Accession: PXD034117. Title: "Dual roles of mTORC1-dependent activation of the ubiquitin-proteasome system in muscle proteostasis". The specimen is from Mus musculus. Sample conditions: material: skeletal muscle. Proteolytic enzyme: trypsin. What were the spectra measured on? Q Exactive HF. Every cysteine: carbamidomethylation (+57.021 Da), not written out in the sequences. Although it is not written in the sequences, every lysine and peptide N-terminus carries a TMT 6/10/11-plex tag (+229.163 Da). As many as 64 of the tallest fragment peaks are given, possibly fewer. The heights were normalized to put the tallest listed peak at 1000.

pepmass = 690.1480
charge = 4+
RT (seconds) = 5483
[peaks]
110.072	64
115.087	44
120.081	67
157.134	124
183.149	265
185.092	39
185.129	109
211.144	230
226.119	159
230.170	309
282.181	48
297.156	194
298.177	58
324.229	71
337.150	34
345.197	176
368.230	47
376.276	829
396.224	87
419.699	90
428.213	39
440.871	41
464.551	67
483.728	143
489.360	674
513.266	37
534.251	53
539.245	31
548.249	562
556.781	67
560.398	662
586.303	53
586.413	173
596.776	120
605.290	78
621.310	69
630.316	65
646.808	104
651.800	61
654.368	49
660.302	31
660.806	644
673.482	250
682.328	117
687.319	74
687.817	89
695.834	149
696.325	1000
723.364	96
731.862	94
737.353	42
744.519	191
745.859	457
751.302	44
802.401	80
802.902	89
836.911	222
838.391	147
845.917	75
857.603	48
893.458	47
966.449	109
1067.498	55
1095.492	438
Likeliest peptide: DPSGHDQEPQAVLSPLIAIALK
How sure: 0.99
Competing matches: nothing close
Modifications: only the fixed ones
Chemical formula: C118[13C]8H207N29[15N]2O37
Theoretical neutral mass: 2756.5478 Da
Error: +5.5 ppm
Cleavages seen: 18 of 21
Protein match: Phosphoglucomutase-like protein 5 (Pgm5, Q8BZF8)
Residues whose order the peaks leave open: P2-G4, P15-L16
Fragment ions: 376.276 = y1, 489.360 = y2, 560.398 = y3, 673.482 = y4, 744.519 = y5, 857.603 = y6, 345.197 = b1, 586.303 = b4, 723.364 = b5, 838.391 = b6, 419.699 = b6++, 966.449 = b7, 483.728 = b7++, 1095.492 = b8, 548.249 = b8++, 596.776 = b9++, 660.806 = b10++, 696.325 = b11++, 745.859 = b12++, 802.401 = b13++, 845.917 = b14++, 539.245 = b8-H2O++, 651.800 = b10-H2O++, 687.319 = b11-H2O++, 687.817 = b11-NH3++, 836.911 = b14-H2O++, 1067.498 = a8, 157.134 = IA-CO internal, 183.149 = PL-CO internal, 185.092 = PS internal, 185.129 = IA internal, 211.144 = PL internal, 226.119 = PQ internal, 297.156 = PQA internal, 298.177 = LSP internal, 324.229 = PLI internal, 396.224 = PQAV internal, 110.072 = H immonium, 230.170 = whole tag, 802.902 = b13++ M+1